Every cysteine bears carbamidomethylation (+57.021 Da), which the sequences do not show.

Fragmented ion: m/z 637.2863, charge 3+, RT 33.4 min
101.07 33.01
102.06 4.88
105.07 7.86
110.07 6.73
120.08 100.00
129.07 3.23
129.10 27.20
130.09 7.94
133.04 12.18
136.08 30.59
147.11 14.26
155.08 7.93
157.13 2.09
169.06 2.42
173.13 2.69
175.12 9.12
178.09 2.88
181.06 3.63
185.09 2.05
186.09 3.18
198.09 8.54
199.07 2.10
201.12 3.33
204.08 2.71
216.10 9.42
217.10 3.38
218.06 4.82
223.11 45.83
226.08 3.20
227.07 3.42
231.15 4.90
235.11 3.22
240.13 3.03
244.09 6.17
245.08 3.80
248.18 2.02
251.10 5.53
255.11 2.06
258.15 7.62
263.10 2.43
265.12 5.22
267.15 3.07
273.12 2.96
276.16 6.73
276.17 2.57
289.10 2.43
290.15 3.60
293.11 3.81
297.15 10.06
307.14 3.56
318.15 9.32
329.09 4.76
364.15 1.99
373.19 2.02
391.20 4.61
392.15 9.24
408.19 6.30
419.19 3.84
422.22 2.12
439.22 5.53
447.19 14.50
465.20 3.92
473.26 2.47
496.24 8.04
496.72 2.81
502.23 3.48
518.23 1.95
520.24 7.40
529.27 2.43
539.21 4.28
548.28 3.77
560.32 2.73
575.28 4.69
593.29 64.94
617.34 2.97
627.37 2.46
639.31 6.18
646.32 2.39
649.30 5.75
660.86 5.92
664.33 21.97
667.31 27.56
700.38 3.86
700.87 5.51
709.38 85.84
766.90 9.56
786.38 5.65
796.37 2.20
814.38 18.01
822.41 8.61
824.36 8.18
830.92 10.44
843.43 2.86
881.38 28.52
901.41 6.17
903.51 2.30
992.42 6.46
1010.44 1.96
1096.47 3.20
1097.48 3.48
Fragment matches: 147.11 [y(1) +K], 276.16 [y(2) +E], 439.22 [y(3) +Y], 496.24 [y(4) +G], 593.29 [y(5) +P], 297.15 [y(5)++], 664.33 [y(6) +A], 824.36 [y(7) +C], 881.38 [y(8) +G], 1096.47 [y(10) +SQ], 276.17 [b(2) +KF], 391.20 [b(3) +D], 520.24 [b(4) +E], 667.31 [b(5) +F], 814.38 [b(6) +F], 901.41 [b(7) +S], 129.10 [y(1)-H2O], 130.09 [y(1)-NH3], 258.15 [y(2)-H2O], 575.28 [y(5)-H2O], 646.32 [y(6)-H2O], 992.42 [y(9)-NH3], 373.19 [b(3)-H2O], 502.23 [b(4)-H2O], 649.30 [b(5)-H2O], 796.37 [b(6)-H2O], 248.18 [a(2)], 639.31 [a(5)], 786.38 [a(6)], 155.08 [internal-PG], 186.09 [internal-QG], 198.09 [internal-SQ-H2O], 216.10 [internal-SQ], 217.10 [internal-FS-H2O], 218.06 [internal-GC], 227.07 [internal-DE-H2O], 235.11 [internal-FS], 245.08 [internal-DE], 255.11 [internal-SQG-H2O], 263.10 [internal-FD], 265.12 [internal-YE-CO], 273.12 [internal-SQG], 289.10 [internal-GCA], 293.11 [internal-YE], 318.15 [internal-PGY], 392.15 [internal-FDE], 447.19 [internal-PGYE], 539.21 [internal-FDEF], 101.07 [immonium Q], 102.06 [immonium E], 120.08 [immonium F], 133.04 [immonium C(cam)], 136.08 [immonium Y], 1097.48 [y(10) isotope]
Ranking:
1) KFDEFFSQGCAPGYEK (99%)
Chemical formula: C87H120N20O27S | Termini: one end was not made by the enzyme

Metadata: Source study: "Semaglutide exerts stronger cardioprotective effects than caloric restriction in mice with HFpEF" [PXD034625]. The sample was prepared from Mus musculus. Experimental condition: material: blood plasma. Enzyme: trypsin. MS2 fragmentation method: HCD.